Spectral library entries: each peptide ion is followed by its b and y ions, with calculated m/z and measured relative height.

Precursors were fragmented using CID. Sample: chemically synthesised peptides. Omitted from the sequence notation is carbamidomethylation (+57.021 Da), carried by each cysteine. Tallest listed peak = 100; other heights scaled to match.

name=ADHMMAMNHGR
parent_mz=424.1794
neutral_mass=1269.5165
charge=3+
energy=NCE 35
474.204  100 = y(8) 2+
343.164  90 = y(6) 2+
542.734  70 = y(9) 2+
483.242  66 = y(4)
408.684  47 = y(7) 2+
369.199  42 = y(3)
324.130  40 = b(3)
394.648  34 = b(7) 2+
586.211  33 = b(5)
520.199  27 = b(9) 2+
185.103  25 = y(3) 2+
232.140  22 = y(2)
307.645  20 = y(5) 2+
657.248  19 = b(6)
175.119  14 = y(1)
187.071  14 = b(2)
614.283  12 = y(5)
788.289  11 = b(7)
242.125  11 = y(4) 2+
600.247  9 = y(10) 2+
685.320  8 = y(6)
455.171  8 = b(4)
548.710  8 = b(10) 2+
816.360  5 = y(7)
451.669  5 = b(8) 2+
329.128  4 = b(6) 2+
902.332  4 = b(8)
293.609  2 = b(5) 2+
228.089  1 = b(4) 2+
947.401  1 = y(8)
$$$$

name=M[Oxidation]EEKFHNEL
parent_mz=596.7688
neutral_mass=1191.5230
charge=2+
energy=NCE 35
531.221  100 = b(8) 2+
818.350  19 = b(6)
466.700  19 = b(7) 2+
534.223  16 = b(4)
916.452  10 = y(7)
406.128  9 = b(3)
512.246  8 = y(4)
787.410  7 = y(6)
681.291  7 = b(5)
277.085  7 = b(2)
659.315  6 = y(5)
409.679  6 = b(6) 2+
523.251  6 = y(8) 2+
932.393  5 = b(7)
375.187  5 = y(3)
458.730  3 = y(7) 2+
1045.495  1 = y(8)
261.145  1 = y(2)
394.208  1 = y(6) 2+
341.149  1 = b(5) 2+
256.627  1 = y(4) 2+
1061.436  1 = b(8)
330.161  1 = y(5) 2+
$$$$

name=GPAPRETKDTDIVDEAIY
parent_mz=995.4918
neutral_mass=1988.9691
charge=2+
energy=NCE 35
904.955  100 = b(17) 2+
848.413  46 = b(16) 2+
748.373  18 = b(14) 2+
1281.621  15 = y(11)
1281.643  15 = b(12)
1380.712  14 = b(13)
812.894  13 = b(15) 2+
1168.559  12 = b(11)
952.485  9 = b(9)
882.936  9 = y(15) 2+
690.859  8 = b(13) 2+
837.458  7 = b(8)
641.314  6 = y(11) 2+
641.325  6 = b(12) 2+
1495.739  6 = b(14)
966.981  4 = y(17) 2+
709.340  3 = y(6)
709.363  3 = b(7)
834.410  3 = y(14) 2+
584.783  2 = b(11) 2+
1053.532  2 = b(10)
608.315  2 = b(6)
756.359  2 = y(13) 2+
918.455  2 = y(16) 2+
822.424  2 = y(7)
1382.669  2 = y(12)
479.272  1 = b(5)
610.272  1 = y(5)
495.245  1 = y(4)
1038.499  1 = y(9)
1624.781  1 = b(15)
937.451  1 = y(8)
1153.526  1 = y(10)
527.270  1 = b(10) 2+
295.165  1 = y(2)
1695.818  1 = b(16)
476.746  1 = b(9) 2+
1835.902  1 = y(16)
1511.711  1 = y(13)
366.202  1 = y(3)
323.171  1 = b(4)
$$$$

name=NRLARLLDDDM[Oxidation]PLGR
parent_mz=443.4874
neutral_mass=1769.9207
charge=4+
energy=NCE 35
591.815  100 = b(10) 2+
665.333  28 = b(11) 2+
534.301  27 = b(9) 2+
221.642  22 = y(4) 2+
476.788  21 = b(8) 2+
419.275  17 = b(7) 2+
175.119  13 = y(1)
580.784  12 = y(10) 2+
232.140  10 = y(2)
295.160  9 = y(5) 2+
345.224  9 = y(3)
352.673  8 = y(6) 2+
513.936  6 = b(13) 3+
394.879  6 = b(10) 3+
271.151  5 = b(2)
410.187  4 = y(7) 2+
306.190  3 = b(5) 2+
362.732  3 = b(6) 2+
356.537  2 = b(9) 3+
524.242  2 = y(9) 2+
589.313  2 = y(5)
228.140  2 = b(4) 2+
552.966  2 = y(14) 3+
242.157  2 = b(6) 3+
173.116  1 = y(3) 2+
611.374  1 = b(5)
384.235  1 = b(3)
136.079  1 = b(2) 2+
467.700  1 = y(8) 2+
455.272  1 = b(4)
463.238  1 = y(12) 3+
192.621  1 = b(3) 2+
318.194  1 = b(8) 3+
279.852  1 = b(7) 3+
724.458  1 = b(6)
704.340  1 = y(6)
770.401  1 = b(13) 2+
442.277  1 = y(4)
443.891  1 = b(11) 3+
694.354  1 = y(12) 2+
439.559  1 = y(11) 3+
837.542  1 = b(7)
952.569  1 = b(8)
819.367  1 = y(7)
$$$$